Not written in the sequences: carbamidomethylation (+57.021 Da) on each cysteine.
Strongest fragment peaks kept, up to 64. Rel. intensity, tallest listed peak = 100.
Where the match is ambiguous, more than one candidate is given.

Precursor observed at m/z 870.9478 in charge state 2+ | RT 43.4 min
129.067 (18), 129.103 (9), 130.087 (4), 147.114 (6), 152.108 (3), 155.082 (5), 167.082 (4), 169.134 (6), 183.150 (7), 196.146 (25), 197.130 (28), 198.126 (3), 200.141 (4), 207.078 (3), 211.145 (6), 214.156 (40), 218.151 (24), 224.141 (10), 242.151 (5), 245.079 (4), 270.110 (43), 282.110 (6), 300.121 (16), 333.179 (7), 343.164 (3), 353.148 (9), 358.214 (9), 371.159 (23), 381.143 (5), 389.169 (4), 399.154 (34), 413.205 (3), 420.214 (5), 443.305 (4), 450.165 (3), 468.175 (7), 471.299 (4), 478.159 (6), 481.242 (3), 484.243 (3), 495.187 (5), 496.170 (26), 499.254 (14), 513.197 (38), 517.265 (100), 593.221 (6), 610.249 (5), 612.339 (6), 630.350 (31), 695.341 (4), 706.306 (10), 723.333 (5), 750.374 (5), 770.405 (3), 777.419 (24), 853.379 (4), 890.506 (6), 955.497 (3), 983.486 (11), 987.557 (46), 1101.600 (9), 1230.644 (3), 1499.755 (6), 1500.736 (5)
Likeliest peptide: QIPGDENPIFLPSDAK
Match probability: 99%
Mods: none; Mass error: +4.6 ppm; Backbone bonds with an ion: 12 of 15
Ions assigned: 517.265 y5 | 987.557 y9 | 270.110 int PGD | 214.156 a2 | 513.197 int PGDEN | 399.154 int PGDE | 630.350 y6 | 218.151 y2 | 777.419 y7 | 371.159 int PSDA | 300.121 int PSD | 499.254 y5-H2O | 224.141 b2-H2O | 129.103 y1-H2O | 1101.600 y10 | 358.214 int PIF | 183.150 int IP-CO | 333.179 y3 | 1499.755 y14 | 147.114 y1 | 612.339 y6-H2O | 211.145 int IP | 282.110 int PSD-H2O | 890.506 y8 | 610.249 int PGDENP | 420.214 y4 | 750.374 y14^2+ | 242.151 b2 | 155.082 int PG | 245.079 int DE | 200.141 y2-H2O | 130.087 y1-NH3 | 471.299 int PIFL | 1230.644 y11 | 413.205 int LPSD

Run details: The sample was taken from Homo sapiens. Fragmented by HCD.